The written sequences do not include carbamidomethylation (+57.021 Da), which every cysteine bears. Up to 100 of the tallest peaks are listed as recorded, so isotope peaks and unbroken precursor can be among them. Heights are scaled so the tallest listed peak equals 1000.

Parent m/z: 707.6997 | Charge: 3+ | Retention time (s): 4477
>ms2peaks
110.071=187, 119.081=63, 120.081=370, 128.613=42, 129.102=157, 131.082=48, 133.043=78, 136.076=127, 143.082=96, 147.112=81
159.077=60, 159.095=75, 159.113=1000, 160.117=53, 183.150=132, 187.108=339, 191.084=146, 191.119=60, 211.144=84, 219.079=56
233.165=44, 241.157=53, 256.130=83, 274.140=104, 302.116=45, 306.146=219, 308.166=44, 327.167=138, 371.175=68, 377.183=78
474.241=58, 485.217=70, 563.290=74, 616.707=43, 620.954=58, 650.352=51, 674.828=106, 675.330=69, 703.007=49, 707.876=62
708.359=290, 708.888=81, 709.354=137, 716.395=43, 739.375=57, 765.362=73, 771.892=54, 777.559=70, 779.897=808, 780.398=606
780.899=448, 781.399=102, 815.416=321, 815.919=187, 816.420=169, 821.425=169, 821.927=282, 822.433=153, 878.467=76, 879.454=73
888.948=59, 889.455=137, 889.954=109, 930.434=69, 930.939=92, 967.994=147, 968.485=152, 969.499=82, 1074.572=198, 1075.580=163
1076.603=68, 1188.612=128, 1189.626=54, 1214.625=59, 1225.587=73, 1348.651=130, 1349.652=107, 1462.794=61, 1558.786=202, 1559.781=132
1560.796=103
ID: SVSAFAPICNPVLCSWGKK (0.90)
Formula: C95H149N25O26S2
Share of listed intensity explained: 68%
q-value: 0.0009
From protein: S-formylglutathione hydrolase (Esd, Q9R0P3)
Residues: 168-186
Residues whose order the peaks leave open: S1-V2, P7-I8, P11-V12, C14-K18
What each peak is: 159.113 a(2) | 779.897 y(13)++ | 780.398 y(13)++ iso1 | 780.899 y(13)++ iso2 | 120.081 imm F | 187.108 b(2) | 815.416 y(14)++ | 306.146 int SAF | 1558.786 y(13) | 1074.572 y(9) | 815.919 y(14)++ iso1 | 816.420 y(14)++ iso2 | 1075.580 y(9) iso1 | 129.102 y(1)-H2O | 967.994 y(17)++ | 327.167 b(4)-H2O | 1559.781 y(13) iso1 | 183.150 int PI-CO | 1348.651 y(11) | 1188.612 y(10) | 1349.652 y(11) iso1 | 674.828 y(11)++ | 274.140 b(3) | 1560.796 y(13) iso2 | 781.399 y(13)++ iso3 | 211.144 int PI | 256.130 b(3)-H2O | 147.112 y(1) | 133.043 imm C(cam) | 377.183 int SAFA | 878.467 y(7) | 563.290 b(6) | 765.362 y(6) | 1225.587 b(12)-H2O | 485.217 int PICN | 675.330 y(11)++ iso1 | 371.175 int PIC | 159.077 int SA | 888.948 y(15)++ | 474.241 b(5)-H2O | 160.117 a(2) iso1 | 131.082 int SA-CO

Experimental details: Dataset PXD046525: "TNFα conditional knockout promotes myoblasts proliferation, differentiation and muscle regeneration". Taxon: Mus musculus. The sample: material: primary myoblasts; genotype: floxed control (Tnf flox); time: 2 days differentiation; extract: cytoplasmic protein fraction. Proteins were subjected to digestion with trypsin. Spectra were acquired by HCD fragmentation; the instrument was Orbitrap Exploris 480.